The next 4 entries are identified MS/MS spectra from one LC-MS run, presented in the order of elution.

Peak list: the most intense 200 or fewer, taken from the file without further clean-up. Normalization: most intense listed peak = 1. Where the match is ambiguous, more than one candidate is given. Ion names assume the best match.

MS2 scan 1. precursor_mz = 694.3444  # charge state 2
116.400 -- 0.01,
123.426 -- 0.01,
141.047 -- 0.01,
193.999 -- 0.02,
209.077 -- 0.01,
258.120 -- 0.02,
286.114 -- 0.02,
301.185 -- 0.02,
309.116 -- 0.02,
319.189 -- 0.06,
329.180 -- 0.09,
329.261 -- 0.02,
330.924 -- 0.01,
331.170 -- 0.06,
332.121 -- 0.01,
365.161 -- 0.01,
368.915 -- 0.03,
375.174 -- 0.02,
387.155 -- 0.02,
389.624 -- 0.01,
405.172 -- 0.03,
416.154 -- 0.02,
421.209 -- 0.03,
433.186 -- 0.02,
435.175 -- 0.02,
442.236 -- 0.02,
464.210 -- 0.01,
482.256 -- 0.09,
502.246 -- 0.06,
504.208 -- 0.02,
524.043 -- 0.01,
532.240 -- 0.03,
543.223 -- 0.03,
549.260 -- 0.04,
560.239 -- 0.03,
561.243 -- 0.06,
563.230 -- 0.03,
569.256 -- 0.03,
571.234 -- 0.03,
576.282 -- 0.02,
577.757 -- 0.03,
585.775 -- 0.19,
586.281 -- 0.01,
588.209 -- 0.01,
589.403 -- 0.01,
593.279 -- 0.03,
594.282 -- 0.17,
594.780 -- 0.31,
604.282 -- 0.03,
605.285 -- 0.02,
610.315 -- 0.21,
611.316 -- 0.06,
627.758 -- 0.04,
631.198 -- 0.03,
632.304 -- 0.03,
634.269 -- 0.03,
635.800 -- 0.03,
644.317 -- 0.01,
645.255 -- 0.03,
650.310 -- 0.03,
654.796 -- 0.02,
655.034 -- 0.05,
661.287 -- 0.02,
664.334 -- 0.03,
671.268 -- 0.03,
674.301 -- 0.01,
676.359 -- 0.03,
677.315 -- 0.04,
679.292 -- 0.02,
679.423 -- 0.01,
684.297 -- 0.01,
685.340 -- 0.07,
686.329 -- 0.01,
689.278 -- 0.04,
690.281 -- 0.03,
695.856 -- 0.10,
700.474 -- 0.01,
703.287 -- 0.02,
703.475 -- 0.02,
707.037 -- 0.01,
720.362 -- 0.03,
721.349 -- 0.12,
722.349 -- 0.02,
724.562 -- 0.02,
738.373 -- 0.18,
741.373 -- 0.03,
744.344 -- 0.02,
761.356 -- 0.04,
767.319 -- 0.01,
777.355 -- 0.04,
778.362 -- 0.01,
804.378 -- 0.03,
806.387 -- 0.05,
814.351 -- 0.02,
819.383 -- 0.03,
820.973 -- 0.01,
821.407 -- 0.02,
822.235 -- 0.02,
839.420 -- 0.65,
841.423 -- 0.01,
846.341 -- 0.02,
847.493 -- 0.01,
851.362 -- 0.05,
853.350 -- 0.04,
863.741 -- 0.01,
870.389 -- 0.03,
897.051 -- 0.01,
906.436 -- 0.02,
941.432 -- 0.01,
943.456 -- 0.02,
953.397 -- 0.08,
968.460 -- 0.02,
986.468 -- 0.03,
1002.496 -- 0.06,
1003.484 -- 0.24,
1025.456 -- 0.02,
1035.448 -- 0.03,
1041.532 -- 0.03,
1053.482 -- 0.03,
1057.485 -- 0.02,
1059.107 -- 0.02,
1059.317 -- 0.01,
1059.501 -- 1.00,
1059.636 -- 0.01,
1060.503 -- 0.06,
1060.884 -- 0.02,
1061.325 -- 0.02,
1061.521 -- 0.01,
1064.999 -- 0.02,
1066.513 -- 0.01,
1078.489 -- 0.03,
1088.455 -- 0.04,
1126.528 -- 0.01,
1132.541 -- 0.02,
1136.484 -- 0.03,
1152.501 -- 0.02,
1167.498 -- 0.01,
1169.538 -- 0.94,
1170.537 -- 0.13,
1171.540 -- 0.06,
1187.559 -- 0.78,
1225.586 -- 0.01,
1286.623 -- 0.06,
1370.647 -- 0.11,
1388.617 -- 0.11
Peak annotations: 1059.501: y9, 1169.538: y10-H2O, 1187.559: y10, 839.420: y7, 610.315: y5, 585.775: y10-NH3^2, 738.373: y6, 594.282: y10^2, 1170.537: y10-H2O M+1, 721.349: y6-NH3, 329.180: b3, 482.256: y4, 685.340: precursor-H2O^2, 1060.503: y9 M+1, 1286.623: y11, 611.316: y5 M+1, 1171.540: y10-H2O M+2, 549.260: b5, 532.240: b5-NH3, 632.304: b6-H2O, 650.310: b6, 720.362: y6-H2O, 821.407: y7-H2O, 301.185: a3, 722.349: y6-NH3 M+1, 464.210: internal QYTA, 586.281: y10-NH3^2 M+1
Leading candidate: TVQGYTQQYTAK, confident
Calculated mass: 1386.6779 Da; Precursor error: -2.7 ppm; Intensity explained: 59%; Backbone bonds with an ion: 7 of 11; Source protein: Reticulon-like protein (PDIGIT_LOCUS3874, A0A9W4XGI0); Observed mass: 1386.674 Da; Order taken from the database: G4-Y5, Y9-K12

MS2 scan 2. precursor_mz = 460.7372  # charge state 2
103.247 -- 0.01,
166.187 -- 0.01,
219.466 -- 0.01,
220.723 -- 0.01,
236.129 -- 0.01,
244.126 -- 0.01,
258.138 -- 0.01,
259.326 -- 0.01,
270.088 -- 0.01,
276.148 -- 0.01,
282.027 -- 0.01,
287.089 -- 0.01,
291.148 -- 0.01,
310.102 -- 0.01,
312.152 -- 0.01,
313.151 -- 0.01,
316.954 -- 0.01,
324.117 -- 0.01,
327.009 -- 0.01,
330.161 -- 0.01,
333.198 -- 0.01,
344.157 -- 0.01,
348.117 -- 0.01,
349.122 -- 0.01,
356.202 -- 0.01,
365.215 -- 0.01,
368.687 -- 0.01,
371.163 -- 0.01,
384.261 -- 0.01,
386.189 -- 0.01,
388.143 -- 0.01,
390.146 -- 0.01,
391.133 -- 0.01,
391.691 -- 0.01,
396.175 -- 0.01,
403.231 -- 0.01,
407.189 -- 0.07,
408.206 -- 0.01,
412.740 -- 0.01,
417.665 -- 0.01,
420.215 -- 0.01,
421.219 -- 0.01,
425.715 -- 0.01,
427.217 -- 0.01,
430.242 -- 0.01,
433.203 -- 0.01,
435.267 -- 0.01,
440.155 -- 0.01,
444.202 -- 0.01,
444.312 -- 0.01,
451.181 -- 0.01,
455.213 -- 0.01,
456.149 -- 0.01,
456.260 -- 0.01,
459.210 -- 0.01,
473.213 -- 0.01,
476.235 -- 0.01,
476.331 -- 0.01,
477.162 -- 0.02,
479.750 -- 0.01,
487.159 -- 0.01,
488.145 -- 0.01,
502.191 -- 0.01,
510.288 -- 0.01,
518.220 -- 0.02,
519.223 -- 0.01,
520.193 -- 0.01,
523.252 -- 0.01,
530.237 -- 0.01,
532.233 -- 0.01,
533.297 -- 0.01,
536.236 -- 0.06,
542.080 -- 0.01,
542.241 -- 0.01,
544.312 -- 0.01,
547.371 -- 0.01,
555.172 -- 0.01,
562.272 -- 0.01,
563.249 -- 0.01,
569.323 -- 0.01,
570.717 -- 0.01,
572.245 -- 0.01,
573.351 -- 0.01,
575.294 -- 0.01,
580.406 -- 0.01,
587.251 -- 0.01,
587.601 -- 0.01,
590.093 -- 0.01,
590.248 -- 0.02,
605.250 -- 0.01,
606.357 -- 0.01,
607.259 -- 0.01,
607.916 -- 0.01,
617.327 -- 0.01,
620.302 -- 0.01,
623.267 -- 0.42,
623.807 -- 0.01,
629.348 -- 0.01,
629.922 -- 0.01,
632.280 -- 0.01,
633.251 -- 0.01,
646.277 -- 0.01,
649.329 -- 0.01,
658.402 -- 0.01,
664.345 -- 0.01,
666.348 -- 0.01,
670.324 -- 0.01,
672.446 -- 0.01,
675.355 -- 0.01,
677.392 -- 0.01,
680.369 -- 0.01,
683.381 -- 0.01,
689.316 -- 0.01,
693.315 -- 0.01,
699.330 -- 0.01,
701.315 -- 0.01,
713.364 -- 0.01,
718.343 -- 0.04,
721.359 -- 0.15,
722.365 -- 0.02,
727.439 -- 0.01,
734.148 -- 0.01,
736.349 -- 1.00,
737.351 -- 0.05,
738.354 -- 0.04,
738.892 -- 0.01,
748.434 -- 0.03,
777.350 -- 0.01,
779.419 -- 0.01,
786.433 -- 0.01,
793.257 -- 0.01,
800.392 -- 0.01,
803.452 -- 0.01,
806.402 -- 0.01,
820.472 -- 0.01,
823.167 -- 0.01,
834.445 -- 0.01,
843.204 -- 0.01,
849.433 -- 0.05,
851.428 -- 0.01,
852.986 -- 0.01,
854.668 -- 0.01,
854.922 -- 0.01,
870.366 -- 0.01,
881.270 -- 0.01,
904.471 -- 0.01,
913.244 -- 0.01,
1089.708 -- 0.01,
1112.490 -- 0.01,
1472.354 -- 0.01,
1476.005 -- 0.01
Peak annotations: 736.349: y6, 623.267: y5, 407.189: y3, 536.236: y4, 737.351: y6 M+1, 849.433: y7, 738.354: y6 M+2, 718.343: y6-H2O, 518.220: y4-H2O, 477.162: internal SEME, 348.117: internal SEM, 605.250: y5-H2O, 312.152: internal LSE-H2O, 330.161: internal LSE, 349.122: internal SEM M+1, 519.223: y4-H2O M+1
Leading candidate: AILSEMEK, confident
Calculated mass: 919.4685 Da; Precursor error: -9.4 ppm; Intensity explained: 71%; Backbone bonds with an ion: 5 of 7; Source protein: Isocitrate dehydrogenase [NAD] subunit 1, mitochondrial (PDIGIT_LOCUS15233, A0A9W4UTF7); Observed mass: 919.460 Da; Order taken from the database: M6-K8

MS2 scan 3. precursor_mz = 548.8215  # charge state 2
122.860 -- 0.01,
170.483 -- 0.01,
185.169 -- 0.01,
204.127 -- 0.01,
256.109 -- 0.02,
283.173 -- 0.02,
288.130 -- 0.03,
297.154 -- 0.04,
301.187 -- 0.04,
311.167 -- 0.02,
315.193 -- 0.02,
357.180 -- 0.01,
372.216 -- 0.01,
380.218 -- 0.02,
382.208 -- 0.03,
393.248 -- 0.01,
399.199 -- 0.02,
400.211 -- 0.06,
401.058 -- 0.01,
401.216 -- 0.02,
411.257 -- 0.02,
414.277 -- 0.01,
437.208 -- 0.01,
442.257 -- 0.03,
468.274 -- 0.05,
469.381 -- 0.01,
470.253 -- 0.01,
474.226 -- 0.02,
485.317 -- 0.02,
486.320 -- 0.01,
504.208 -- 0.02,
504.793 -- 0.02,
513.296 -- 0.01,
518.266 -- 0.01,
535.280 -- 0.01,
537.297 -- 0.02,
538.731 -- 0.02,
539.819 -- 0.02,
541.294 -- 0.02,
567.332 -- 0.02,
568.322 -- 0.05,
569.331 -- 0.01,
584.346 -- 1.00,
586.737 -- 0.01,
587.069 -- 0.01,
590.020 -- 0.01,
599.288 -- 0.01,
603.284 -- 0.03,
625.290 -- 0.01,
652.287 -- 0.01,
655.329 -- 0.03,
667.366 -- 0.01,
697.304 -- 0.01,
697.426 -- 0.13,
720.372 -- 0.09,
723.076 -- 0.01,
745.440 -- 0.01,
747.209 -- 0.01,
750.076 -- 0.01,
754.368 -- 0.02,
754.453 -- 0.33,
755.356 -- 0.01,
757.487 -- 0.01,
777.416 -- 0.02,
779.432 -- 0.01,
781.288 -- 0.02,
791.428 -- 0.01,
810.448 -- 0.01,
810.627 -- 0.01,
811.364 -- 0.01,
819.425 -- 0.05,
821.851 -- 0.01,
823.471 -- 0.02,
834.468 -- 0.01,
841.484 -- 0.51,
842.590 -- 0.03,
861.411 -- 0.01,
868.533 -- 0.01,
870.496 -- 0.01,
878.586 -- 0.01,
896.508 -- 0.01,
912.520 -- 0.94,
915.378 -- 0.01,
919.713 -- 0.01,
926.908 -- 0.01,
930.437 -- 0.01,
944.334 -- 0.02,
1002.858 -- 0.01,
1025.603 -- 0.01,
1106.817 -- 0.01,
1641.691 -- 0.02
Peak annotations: 584.346: y5, 912.520: y9, 841.484: y8, 754.453: y7, 697.426: y6, 400.211: b5, 297.154: internal PQA, 382.208: b5-H2O, 504.793: y10-NH3^2, 823.471: y8-H2O, 539.819: precursor-H2O^2, 401.216: b5 M+1, 1025.603: y10, 791.428: b9-H2O, 513.296: b6
Leading candidate: AIASGIPQAIR, confident
Calculated mass: 1095.6400 Da; Precursor error: -10.6 ppm; Intensity explained: 73%; Backbone bonds with an ion: 6 of 10; Source protein: GTPase-activating protein GYP5 (PDIGIT_LOCUS1644, A0A9W4XEC2); Observed mass: 1095.628 Da; Order taken from the database: P7-R11

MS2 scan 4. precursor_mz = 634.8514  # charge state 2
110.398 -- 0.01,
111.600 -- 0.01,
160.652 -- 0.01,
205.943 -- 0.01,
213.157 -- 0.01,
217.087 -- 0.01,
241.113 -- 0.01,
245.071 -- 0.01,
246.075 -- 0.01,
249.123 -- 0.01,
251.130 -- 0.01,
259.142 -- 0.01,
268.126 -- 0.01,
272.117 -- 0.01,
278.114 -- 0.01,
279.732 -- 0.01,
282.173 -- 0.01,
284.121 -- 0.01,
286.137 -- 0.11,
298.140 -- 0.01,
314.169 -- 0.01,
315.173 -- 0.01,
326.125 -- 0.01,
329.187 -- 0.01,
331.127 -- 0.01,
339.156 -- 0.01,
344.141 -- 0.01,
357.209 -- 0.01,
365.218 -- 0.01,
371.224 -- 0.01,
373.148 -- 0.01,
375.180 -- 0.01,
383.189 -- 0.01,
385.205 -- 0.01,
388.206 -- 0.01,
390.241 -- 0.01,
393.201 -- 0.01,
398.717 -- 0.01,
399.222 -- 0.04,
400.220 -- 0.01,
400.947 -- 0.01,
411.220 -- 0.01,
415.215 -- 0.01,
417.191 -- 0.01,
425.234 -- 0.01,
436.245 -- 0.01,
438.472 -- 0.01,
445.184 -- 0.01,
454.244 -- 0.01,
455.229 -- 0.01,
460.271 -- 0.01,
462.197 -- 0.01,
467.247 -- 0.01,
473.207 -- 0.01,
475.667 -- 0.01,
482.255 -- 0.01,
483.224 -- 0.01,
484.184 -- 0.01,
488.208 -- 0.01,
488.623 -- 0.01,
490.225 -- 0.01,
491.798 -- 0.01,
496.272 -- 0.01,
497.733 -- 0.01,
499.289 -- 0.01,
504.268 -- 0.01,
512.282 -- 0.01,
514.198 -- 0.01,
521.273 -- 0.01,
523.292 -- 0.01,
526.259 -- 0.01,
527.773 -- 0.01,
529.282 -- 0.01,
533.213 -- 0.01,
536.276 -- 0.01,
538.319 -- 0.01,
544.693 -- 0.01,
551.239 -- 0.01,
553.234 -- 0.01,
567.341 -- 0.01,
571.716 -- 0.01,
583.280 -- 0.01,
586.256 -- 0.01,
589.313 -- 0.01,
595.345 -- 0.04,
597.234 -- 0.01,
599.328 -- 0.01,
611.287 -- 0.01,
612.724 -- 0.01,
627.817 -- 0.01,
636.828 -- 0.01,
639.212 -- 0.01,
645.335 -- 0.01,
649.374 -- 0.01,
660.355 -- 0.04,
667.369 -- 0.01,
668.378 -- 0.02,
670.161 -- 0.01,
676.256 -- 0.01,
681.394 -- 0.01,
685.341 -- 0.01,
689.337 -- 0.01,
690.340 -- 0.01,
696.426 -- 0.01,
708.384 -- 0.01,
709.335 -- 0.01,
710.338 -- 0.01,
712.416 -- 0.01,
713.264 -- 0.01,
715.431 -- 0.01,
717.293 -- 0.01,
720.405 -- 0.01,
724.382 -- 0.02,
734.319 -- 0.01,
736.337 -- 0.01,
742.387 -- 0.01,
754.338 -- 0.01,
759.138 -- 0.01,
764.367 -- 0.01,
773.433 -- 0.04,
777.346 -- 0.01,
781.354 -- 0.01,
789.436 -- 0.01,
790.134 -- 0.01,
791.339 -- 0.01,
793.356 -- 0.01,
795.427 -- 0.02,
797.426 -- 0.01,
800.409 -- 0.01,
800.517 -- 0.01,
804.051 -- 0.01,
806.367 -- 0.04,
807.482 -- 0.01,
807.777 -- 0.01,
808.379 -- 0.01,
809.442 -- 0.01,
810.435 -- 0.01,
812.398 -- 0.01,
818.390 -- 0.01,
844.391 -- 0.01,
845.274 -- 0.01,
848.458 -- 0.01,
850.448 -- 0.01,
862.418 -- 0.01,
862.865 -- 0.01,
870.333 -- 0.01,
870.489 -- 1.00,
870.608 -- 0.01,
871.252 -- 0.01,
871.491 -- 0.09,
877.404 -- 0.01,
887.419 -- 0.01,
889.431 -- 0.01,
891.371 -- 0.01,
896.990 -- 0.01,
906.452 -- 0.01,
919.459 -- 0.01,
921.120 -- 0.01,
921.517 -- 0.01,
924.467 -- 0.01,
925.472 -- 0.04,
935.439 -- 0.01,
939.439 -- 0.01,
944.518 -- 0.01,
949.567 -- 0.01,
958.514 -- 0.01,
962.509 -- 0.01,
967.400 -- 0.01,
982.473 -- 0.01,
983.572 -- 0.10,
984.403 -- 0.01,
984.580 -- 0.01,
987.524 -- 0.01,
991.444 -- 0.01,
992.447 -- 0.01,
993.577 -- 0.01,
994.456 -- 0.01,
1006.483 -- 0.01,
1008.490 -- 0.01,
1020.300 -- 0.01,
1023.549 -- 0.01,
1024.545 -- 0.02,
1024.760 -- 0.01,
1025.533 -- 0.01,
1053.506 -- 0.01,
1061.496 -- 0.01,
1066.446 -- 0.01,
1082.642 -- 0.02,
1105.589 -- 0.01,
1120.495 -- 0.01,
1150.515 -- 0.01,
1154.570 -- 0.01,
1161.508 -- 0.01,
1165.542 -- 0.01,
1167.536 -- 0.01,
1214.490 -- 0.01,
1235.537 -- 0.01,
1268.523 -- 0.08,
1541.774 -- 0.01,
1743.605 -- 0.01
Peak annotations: 870.489: y8, 286.137: b3, 983.572: y9, 871.491: y8 M+1, 595.345: internal PLAEAI, 773.433: y7, 660.355: y6, 399.222: b4, 1082.642: y10, 371.224: y3-H2O, 984.580: y9 M+1, 411.220: internal PLAE, 482.255: internal PLAEA, 460.271: y4, 589.313: y5, 314.169: internal LAE, 496.272: b5, 213.157: internal VI, 268.126: b3-H2O, 385.205: internal LAEA, 315.173: internal LAE M+1, 809.442: b8
Leading candidate: GEVIPLAEAIEK, fairly confident
Calculated mass: 1267.7024 Da; Precursor error: -11.1 ppm; Intensity explained: 62%; Backbone bonds with an ion: 7 of 11; Source protein: threonine--tRNA ligase (PDIGIT_LOCUS12153, A0A9W4UN39); Observed mass: 1267.688 Da; Order taken from the database: G1-E2, A9-K12

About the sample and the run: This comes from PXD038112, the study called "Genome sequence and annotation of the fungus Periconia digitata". Sample: Periconia digitata. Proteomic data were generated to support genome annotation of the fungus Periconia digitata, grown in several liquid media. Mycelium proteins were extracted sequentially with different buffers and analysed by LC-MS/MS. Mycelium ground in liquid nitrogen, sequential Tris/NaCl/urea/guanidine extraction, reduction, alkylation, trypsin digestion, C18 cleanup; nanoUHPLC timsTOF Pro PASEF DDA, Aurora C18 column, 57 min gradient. Recorded for this sample: strain: Y3 (CNCM I-4278); material: mycelium. The protease used was trypsin. Data were collected on timsTOF Pro.